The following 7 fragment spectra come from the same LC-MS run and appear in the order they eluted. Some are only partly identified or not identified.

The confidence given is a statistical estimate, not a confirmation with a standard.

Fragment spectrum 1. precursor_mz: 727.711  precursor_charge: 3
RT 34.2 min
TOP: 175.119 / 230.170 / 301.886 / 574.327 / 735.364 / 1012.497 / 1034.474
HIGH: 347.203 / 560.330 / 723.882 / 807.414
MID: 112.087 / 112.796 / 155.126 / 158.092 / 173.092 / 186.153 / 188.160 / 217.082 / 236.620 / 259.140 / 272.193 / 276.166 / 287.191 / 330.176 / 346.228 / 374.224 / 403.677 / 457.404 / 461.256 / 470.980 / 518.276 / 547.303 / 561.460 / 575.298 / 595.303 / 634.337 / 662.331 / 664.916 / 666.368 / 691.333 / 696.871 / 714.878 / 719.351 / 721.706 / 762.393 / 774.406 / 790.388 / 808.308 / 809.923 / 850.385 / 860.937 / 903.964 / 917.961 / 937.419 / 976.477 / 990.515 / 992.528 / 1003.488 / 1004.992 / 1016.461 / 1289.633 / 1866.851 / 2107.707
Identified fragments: 175.119 y1 +R, 276.166 y2 +T, 347.203 y3 +A, 735.364 y7, 850.385 y8 +D, 937.419 y9 +S, 1034.474 y10 +P, 860.937 y16++, 287.191 b1 +[TMT6plex]-G, 374.224 b2 +S, 461.256 b3 +S, 518.276 b4 +G, 575.298 b5 +G, 662.331 b6 +S, 719.351 b7 +G, 790.388 b8 +A, 574.327 b9++ +K[TMT6plex], 666.368 b11++ +PS, 723.882 b12++ +D, 774.406 b13++ +T, 809.923 b14++ +A, 917.961 b16++ +SE, 158.092 y1-NH3, 259.140 y2-NH3, 330.176 y3-NH3, 1016.461 y10-H2O, 714.878 b12-H2O++, 346.228 a2, 547.303 a5, 634.337 a6, 762.393 a8, 721.706 p-H2O+++, 173.092 TA internal, 217.082 DT internal, 112.087 immonium R-NH3, 230.170 cleaved tag
First choice: [TMT6plex]-GSSGGSGAK[TMT6plex]PSDTASEATR
Certainty: 0.99
Theoretical neutral mass: 2180.1075 Da | Explained intensity: 68% | Protein match: Eukaryotic translation initiation factor 4 gamma 1 (Eif4g1, Q6NZJ6) | Taxon: Mus musculus | Order not fixed by the main ion series: S15-E16

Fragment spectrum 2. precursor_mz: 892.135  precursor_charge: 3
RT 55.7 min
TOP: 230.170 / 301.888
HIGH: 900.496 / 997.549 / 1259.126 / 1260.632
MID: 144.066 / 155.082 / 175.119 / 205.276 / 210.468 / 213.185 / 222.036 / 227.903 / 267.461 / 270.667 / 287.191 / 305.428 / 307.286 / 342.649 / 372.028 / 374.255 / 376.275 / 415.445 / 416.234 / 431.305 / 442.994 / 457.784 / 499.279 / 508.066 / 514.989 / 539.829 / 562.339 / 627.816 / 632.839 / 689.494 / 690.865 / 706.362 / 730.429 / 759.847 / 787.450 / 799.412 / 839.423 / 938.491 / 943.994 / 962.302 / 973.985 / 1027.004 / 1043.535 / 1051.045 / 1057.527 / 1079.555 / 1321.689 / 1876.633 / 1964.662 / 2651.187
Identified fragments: 376.275 y1 +K[TMT6plex], 562.339 y3 +GE, 730.429 y5 +PA, 787.450 y6 +G, 900.496 y7 +P[Oxidation], 997.549 y8 +P, 499.279 y8++, 632.839 y11++ +PP[Oxidation]G, 1321.689 y12 +G, 938.491 y17++, 1051.045 y20++ +PAG, 1079.555 y21++ +G, 287.191 b1 +[TMT6plex]-G, 416.234 b2 +E, 799.412 b7, 627.816 b11++, 839.423 b16++, 230.170 cleaved tag
First choice: [TMT6plex]-GETGPAGRP[Oxidation]GEVGPP[Oxidation]GPP[Oxidation]GPAGEK[TMT6plex]
Certainty: 0.70

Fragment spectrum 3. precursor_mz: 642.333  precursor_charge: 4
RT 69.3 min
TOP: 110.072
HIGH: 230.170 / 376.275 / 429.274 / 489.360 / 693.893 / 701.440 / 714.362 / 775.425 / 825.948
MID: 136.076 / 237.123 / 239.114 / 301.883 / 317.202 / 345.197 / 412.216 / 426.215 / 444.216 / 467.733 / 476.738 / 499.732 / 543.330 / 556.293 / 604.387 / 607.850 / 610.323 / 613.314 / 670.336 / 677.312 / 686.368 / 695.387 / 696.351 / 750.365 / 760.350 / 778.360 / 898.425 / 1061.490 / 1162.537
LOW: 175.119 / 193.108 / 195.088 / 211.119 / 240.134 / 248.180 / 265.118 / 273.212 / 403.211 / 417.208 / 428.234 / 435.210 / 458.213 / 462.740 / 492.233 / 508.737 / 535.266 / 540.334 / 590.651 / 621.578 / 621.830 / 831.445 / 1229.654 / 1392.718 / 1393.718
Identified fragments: 376.275 y1 +K[TMT6plex], 489.360 y2 +I, 604.387 y3 +D, 701.440 y4 +P, 429.274 y5++ +R, 543.330 y7++ +LD, 607.850 y8++ +E, 693.893 y10++ +TA, 775.425 y11++ +Y, 825.948 y12++ +T, 345.197 b1 +[TMT6plex]-D, 492.233 b2 +M[Oxidation], 677.312 b4 +QG, 778.360 b5 +T, 458.213 b6++ +H, 508.737 b7++ +T, 428.234 b2-CH4SO, 556.293 b3-CH4SO, 613.314 b4-CH4SO, 714.362 b5-CH4SO, 760.350 b5-H2O, 499.732 b7-H2O++, 317.202 a1, 750.365 a5, 211.119 TH-CO internal, 237.123 TY-CO internal, 239.114 TH internal, 265.118 TY internal, 110.072 immonium H, 136.076 immonium Y, 230.170 cleaved tag
First choice: [TMT6plex]-DM[Oxidation]QGTHTYTAELDRPDIK[TMT6plex] as its M+1 isotope
Certainty: 0.99
Theoretical neutral mass: 2564.2946 Da | Explained intensity: 73% | Protein match: Nebulette (Nebl, Q0II04) | Taxon: Mus musculus | Order not fixed by the main ion series: Q3-G4, T9-A10, L12-D13

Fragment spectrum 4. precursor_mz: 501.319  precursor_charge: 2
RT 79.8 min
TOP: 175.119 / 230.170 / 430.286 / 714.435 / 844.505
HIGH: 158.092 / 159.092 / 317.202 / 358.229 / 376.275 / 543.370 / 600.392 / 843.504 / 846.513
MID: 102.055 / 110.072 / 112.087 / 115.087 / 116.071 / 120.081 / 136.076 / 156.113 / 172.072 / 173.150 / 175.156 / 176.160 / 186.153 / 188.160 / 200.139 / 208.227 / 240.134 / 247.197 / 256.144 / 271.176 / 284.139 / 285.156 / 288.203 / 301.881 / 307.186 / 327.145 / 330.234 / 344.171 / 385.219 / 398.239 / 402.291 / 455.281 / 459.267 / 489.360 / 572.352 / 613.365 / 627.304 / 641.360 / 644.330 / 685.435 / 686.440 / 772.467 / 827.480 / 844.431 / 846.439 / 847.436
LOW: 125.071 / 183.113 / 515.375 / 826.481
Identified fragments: 175.119 y1 +R, 288.203 y2 +I, 459.267 y4 +GN, 572.352 y5 +L, 685.435 y6 +L, 317.202 b1 +[TMT6plex]-S, 430.286 b2 +L, 543.370 b3 +L, 600.392 b4 +G, 714.435 b5 +N, 158.092 y1-NH3, 271.176 y2-NH3, 385.219 y3-NH3, 402.291 a2, 515.375 a3, 686.440 a5, 285.156 LGN internal, 398.239 LLGN internal, 112.087 immonium R-NH3, 230.170 cleaved tag
First choice: [TMT6plex]-SLLGNIR
Certainty: 0.99
Theoretical neutral mass: 1000.6232 Da | Explained intensity: 50% | Protein match: ATP synthase F(1) complex subunit alpha, mitochondrial (Atp5f1a, Q03265) | Taxon: Mus musculus | Order not fixed by the main ion series: none

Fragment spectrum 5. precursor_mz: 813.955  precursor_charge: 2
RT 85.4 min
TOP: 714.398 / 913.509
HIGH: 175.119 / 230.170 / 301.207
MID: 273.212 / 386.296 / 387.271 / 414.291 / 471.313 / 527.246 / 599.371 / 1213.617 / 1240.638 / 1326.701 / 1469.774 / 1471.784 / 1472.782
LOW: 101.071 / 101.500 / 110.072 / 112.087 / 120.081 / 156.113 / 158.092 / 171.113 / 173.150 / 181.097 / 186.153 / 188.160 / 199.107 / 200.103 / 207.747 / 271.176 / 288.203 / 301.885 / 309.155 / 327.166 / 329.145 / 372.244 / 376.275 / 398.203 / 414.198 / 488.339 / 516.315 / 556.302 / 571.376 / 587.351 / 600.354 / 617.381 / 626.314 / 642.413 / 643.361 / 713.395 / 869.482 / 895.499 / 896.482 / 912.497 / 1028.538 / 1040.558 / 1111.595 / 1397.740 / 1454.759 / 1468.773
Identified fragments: 175.119 y1 +R, 288.203 y2 +L, 387.271 y3 +V, 516.315 y4 +E, 587.351 y5 +A, 913.509 y8 +PTQ, 1028.538 y9 +N[Deamidated], 1213.617 y11 +GQ, 1326.701 y12 +L, 301.207 b1 +[TMT6plex]-A, 414.291 b2 +L, 471.313 b3 +G, 599.371 b4 +Q, 714.398 b5 +N[Deamidated], 912.497 b7 +PT, 1040.558 b8 +Q, 1111.595 b9 +A, 1240.638 b10 +E, 158.092 y1-NH3, 271.176 y2-NH3, 895.499 y8-H2O, 896.482 y8-NH3, 273.212 a1, 386.296 a2, 571.376 a4, 171.113 LG internal, 181.097 PT-H2O internal, 199.107 PT internal, 200.103 QA internal, 309.155 PTQ-H2O internal, 327.166 PTQ internal, 329.145 QAE internal, 398.203 PTQA internal, 414.198 LGQN[Deamidated] internal, 527.246 PTQAE internal, 626.314 PTQAEV internal, 101.071 immonium Q, 112.087 immonium R-NH3, 230.170 cleaved tag
First choice: [TMT6plex]-ALGQN[Deamidated]PTQAEVLR
Certainty: 0.99
Theoretical neutral mass: 1625.8940 Da | Explained intensity: 82% | Protein match: Myosin light chain 3 (Myl3, P09542) | Taxon: Mus musculus | Order not fixed by the main ion series: P6-T7

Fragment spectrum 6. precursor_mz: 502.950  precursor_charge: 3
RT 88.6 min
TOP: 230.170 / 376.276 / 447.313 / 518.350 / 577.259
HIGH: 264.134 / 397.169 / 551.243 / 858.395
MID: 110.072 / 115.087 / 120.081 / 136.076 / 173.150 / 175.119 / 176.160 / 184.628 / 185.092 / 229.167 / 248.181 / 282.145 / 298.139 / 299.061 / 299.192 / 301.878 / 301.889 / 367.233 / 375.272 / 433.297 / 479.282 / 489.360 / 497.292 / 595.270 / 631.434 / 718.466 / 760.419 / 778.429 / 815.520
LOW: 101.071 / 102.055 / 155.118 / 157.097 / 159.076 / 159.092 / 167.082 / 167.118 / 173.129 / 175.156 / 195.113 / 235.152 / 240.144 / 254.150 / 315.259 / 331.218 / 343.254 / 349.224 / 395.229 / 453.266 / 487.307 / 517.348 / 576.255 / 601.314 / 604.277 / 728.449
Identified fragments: 376.276 y1 +K[TMT6plex], 447.313 y2 +A, 518.350 y3 +A, 631.434 y4 +I, 718.466 y5 +S, 815.520 y6 +P, 397.169 b1 +[TMT6plex]-S[Phospho], 595.270 b3 +PT, 497.292 b3-H3PO4, 577.259 b3-H2O, 778.429 b6-H3PO4, 858.395 b6-H2O, 157.097 PS-CO internal, 167.082 PS-H2O internal, 167.118 PP-CO internal, 185.092 PS internal, 195.113 PP internal, 264.134 PPS-H2O internal, 282.145 PPS internal, 395.229 PPSI internal, 230.170 cleaved tag
First choice: [TMT6plex]-S[Phospho]PTPPSIAAK[TMT6plex]
Certainty: 0.99
Theoretical neutral mass: 1505.8260 Da | Explained intensity: 65% | Protein match: Titin (Ttn, A2ASS6) | Taxon: Mus musculus | Order not fixed by the main ion series: P2-T3

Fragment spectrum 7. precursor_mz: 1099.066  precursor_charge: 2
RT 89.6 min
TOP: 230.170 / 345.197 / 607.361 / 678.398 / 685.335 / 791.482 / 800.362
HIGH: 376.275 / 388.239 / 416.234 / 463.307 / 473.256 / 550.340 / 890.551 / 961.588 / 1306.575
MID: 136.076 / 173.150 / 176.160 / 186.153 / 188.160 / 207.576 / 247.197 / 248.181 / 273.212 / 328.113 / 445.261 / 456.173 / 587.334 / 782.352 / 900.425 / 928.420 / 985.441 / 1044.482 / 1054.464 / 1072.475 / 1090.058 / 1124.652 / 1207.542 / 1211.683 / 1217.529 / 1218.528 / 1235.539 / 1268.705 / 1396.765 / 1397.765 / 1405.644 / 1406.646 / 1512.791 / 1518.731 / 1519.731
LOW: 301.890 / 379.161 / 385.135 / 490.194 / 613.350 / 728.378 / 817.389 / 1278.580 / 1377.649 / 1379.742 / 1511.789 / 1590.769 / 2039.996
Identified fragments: 376.275 y1 +K[TMT6plex], 463.307 y2 +S, 550.340 y3 +S, 607.361 y4 +G, 678.398 y5 +A, 791.482 y6 +I, 890.551 y7 +V, 961.588 y8 +A, 1124.652 y9 +Y, 1211.683 y10 +S, 1268.705 y11 +G, 1396.765 y12 +Q, 1511.789 y13 +D, 345.197 b1 +[TMT6plex]-D, 416.234 b2 +A, 473.256 b3 +G, 685.335 b5 +PD, 800.362 b6 +D, 928.420 b7 +Q, 985.441 b8 +G, 1072.475 b9 +S, 1235.539 b10 +Y, 1306.575 b11 +A, 1405.644 b12 +V, 1518.731 b13 +I, 1379.742 y12-NH3, 782.352 b6-H2O, 1054.464 b9-H2O, 1217.529 b10-H2O, 388.239 a2, 445.261 a3, 900.425 a7, 1044.482 a9, 1207.542 a10, 1278.580 a11, 1377.649 a12, 1090.058 p-NH3++, 328.113 PDD internal, 379.161 GSYA internal, 385.135 GPDD internal, 456.173 PDDQ internal, 136.076 immonium Y, 230.170 cleaved tag, 1218.528 b10-H2O M+1, 1397.765 y12 M+1, 1406.646 b12 M+1, 1512.791 y13 M+1, 1519.731 b13 M+1
First choice: [TMT6plex]-DAGPDDQGSYAVIAGSSK[TMT6plex] as its M+1 isotope
Certainty: 0.99
Theoretical neutral mass: 2195.1112 Da | Explained intensity: 91% | Protein match: Myosin-binding protein C, cardiac-type (Mybpc3, A9JR55) | Taxon: Mus musculus | Order not fixed by the main ion series: P4-D5

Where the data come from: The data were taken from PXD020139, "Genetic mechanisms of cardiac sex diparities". The sample was prepared from Mus musculus. Sample details: material: heart; mixed conditions: sexes and strains or genotypes in one TMT set; fraction: 3. Proteins were cut into peptides with trypsin. The fragmentation method was HCD, and the measurements were made on Q Exactive HF.